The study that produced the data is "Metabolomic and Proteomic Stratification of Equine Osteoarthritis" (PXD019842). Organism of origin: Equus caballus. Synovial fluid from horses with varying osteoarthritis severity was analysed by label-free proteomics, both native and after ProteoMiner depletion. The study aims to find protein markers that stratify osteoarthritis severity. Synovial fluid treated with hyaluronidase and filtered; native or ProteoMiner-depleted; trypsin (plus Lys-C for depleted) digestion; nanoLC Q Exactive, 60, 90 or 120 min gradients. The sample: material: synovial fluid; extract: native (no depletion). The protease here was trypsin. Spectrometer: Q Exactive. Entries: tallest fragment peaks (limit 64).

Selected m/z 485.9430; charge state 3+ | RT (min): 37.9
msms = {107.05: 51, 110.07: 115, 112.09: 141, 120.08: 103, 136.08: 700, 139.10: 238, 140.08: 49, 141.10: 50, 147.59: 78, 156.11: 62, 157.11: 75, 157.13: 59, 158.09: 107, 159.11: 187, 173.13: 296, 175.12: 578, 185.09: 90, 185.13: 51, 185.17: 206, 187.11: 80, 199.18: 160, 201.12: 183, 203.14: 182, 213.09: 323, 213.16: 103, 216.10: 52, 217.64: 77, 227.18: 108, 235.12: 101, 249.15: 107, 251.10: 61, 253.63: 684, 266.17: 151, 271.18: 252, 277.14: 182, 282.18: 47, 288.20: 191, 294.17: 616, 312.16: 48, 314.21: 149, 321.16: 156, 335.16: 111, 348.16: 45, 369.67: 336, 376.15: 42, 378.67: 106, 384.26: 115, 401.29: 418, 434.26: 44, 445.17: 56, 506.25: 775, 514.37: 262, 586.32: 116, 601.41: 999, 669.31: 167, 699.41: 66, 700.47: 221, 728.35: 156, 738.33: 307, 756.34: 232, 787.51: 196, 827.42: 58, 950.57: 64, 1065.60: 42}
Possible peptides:
1. RHPDYSVSLLLR (prob. 0.99)
Calculated monoisotopic mass: 1454.7994 Da; Backbone bonds with an ion: 10 of 11; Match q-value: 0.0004; Protein's organism: Equus caballus; Neutral mass: 1454.807 Da; Order not shown by the fragments: R1-H2
Fragment annotation: H immonium (110.07); R-NH3 immonium (112.09); Y immonium (136.08); b2²⁺ (147.59); y1-H2O (157.11); y1-NH3 (158.09); SL-CO internal (173.13); y1 (175.12); PD-CO internal (185.09); b3-H2O²⁺ (187.11); LL-CO internal (199.18); SL internal (201.12); PD internal (213.09); LL internal (227.18); HP internal (235.12); YS internal (251.10); b4²⁺ (253.63); a2 (266.17); y2-NH3 (271.18); b2-NH3 (277.14); y2 (288.20); b2 (294.17); SLL internal (314.21); b5²⁺ (335.16); b6-H2O²⁺ (369.67); PDY internal (376.15); b6²⁺ (378.67); y3-NH3 (384.26); y3 (401.29); b4 (506.25); y4 (514.37); y5 (601.41); b5 (669.31); y6 (700.47); a6 (728.35); b6-H2O (738.33); b6 (756.34); y7 (787.51); y8 (950.57); y9 (1065.60)